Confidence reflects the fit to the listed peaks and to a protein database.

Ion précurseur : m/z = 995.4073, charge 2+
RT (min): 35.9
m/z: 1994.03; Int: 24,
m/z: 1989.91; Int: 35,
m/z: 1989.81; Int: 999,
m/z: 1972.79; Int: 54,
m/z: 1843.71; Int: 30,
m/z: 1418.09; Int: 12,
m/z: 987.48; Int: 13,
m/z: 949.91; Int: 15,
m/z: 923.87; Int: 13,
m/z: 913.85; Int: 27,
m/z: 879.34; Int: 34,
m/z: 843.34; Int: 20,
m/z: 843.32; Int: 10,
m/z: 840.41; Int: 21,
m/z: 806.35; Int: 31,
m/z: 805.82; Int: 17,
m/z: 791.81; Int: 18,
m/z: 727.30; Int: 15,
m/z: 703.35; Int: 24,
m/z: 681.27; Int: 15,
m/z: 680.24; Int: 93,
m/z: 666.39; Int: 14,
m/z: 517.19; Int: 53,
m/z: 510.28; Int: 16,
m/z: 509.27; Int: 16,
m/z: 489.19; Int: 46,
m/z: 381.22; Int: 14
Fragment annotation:
381.22	y(3)
509.27	y(4)
703.35	y(6)
840.41	y(7)
987.48	y(8)
517.19	b(4)
680.24	b(5)
843.32	b(6)
1843.71	b(14)
913.85	b(14)-17^2+
489.19	a(4)
Proposed sequence: [Formyl]-YMGHYYC[Carbamidomethyl]FHGHQFSK
Confidence: fairly high
Not ruled out: none
Modified residues: formylation on the N-terminus and carbamidomethylation on C7 | Theoretical neutral mass: 1988.8087 Da | Mass error: -4.3 ppm | Explained intensity: 21% | Backbone bonds with an ion: 9 of 14 | Precursor neutral mass: 1988.800 Da | Order taken from the database: Y1-H4, G10-H11, F13-S14

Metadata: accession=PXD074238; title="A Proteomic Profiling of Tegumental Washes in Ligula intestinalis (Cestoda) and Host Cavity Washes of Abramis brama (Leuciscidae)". Digestion protease: trypsin. Instrument for these spectra: timsTOF Pro.